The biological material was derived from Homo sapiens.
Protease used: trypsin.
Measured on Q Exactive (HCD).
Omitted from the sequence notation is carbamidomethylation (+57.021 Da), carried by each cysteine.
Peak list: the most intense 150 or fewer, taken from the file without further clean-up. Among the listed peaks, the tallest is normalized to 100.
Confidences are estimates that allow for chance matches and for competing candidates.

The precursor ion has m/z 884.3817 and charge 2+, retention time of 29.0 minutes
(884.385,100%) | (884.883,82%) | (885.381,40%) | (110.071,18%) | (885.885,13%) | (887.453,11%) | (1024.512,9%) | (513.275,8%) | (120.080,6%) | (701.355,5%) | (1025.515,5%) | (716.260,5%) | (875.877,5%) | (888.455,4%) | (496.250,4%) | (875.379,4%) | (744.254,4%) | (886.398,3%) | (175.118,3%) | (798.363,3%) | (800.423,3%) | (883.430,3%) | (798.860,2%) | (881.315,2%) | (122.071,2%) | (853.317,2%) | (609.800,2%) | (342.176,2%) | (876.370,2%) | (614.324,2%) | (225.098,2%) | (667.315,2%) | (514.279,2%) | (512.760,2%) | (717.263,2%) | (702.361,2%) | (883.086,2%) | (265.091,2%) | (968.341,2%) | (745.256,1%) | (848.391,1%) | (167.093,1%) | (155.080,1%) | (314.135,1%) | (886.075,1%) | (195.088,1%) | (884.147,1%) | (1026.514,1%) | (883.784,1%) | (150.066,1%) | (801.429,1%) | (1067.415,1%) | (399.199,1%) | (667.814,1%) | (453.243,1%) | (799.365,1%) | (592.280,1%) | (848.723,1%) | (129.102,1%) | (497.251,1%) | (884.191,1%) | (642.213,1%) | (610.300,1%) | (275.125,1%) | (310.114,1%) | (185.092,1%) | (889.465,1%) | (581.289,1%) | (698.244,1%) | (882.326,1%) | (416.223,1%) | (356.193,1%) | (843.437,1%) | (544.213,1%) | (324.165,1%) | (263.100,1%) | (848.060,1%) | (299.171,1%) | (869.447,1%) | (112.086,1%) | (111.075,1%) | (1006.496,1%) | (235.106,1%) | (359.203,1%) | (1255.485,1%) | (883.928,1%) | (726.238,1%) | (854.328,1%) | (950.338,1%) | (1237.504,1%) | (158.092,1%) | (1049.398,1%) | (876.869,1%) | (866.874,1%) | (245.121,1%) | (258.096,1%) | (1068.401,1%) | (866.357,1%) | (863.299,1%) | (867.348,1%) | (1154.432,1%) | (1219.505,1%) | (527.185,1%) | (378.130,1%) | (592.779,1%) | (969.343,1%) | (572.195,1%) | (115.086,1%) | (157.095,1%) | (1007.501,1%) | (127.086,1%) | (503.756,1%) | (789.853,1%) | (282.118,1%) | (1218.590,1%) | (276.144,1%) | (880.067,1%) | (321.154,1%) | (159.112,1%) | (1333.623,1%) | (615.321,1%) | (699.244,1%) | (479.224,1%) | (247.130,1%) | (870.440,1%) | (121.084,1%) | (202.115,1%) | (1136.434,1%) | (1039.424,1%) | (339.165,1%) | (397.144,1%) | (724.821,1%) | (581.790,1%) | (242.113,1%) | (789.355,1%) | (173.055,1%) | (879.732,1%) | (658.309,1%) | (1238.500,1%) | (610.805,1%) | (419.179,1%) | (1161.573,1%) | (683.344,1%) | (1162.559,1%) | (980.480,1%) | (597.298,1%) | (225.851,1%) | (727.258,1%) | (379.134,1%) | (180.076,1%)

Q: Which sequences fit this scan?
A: GDFDDGHHSVSTPGPSR
How sure: 99%
Other possibilities: nothing close

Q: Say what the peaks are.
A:
  884.385 parent 2+
  884.883 parent 2+ iso1
  885.381 parent 2+ iso2
  110.071 imm(H)
  885.885 parent 2+ iso3
  887.453 y9
  1024.512 y10
  513.275 y5
  120.080 imm(F)
  701.355 y7
  1025.515 y10 iso1
  716.260 a7
  875.877 parent-H2O 2+ iso1
  888.455 y9 iso1
  496.250 y5-NH3
  875.379 parent-H2O 2+
  744.254 b7
  175.118 y1
  798.363 y15 2+
  800.423 y8
  798.860 y15 2+ iso1
  881.315 b8
  853.317 a8
  609.800 y12 2+
  342.176 y3-NH3
  614.324 y6
  225.098 internal HS
  667.315 y13 2+
  514.279 y5 iso1
  512.760 y10 2+
  717.263 a7 iso1
  702.361 y7 iso1
  968.341 b9
  745.256 b7 iso1
  167.093 internal GH-CO
  155.080 internal PG
  195.088 internal GH
  1026.514 y10 iso2
  801.429 y8 iso1
  1067.415 b10
  399.199 y4-NH3
  667.814 y13 2+ iso1
  799.365 y15 2+ iso2
  497.251 y5-NH3 iso1
  610.300 y12 2+ iso1
  275.125 internal HH
  310.114 internal DGH
  185.092 internal PS
  889.465 y9 iso2
  581.289 y11 2+
  882.326 b8 iso1
  416.223 y4
  324.165 internal HSV
  263.100 internal DF
  869.447 y9-H2O
  112.086 imm(R-NH3)
  111.075 imm(H) iso1
  1006.496 y10-H2O
  235.106 internal DF-CO
  359.203 y3
  1255.485 b12
  726.238 b7-H2O
  950.338 b9-H2O
  158.092 y1-NH3
  1049.398 b10-H2O
  245.121 y2-NH3
  863.299 b8-H2O
  378.130 internal DFD
  969.343 b9 iso1
  157.095 internal PS-CO
  1007.501 y10-H2O iso1
  127.086 internal PG-CO
  503.756 y10-H2O 2+
  789.853 y15-NH3 2+
  1218.590 y12
  1333.623 y13
  247.130 internal HH-CO
  121.084 imm(F) iso1
  1136.434 b11-H2O
  1039.424 a10
  339.165 internal PGPS
  724.821 y14 2+
  581.790 y11 2+ iso1
  242.113 internal GPS
  789.355 y15-H2O 2+
  173.055 b2
  658.309 y13-H2O 2+
  610.805 y12 2+ iso2
  419.179 internal GHHS
  1161.573 y11
  683.344 y7-H2O
  597.298 y6-NH3

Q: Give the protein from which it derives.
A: Protein polybromo-1 (PBRM1, Q86U86), residues 17 to 33.

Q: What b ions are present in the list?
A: b2, b7, b8, b9, b10 and b12.

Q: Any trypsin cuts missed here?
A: None present.

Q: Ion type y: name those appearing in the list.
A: y1, y3, y4, y5, y6, y7, y8, y9, y10, y11, y12, y13, y14 and y15.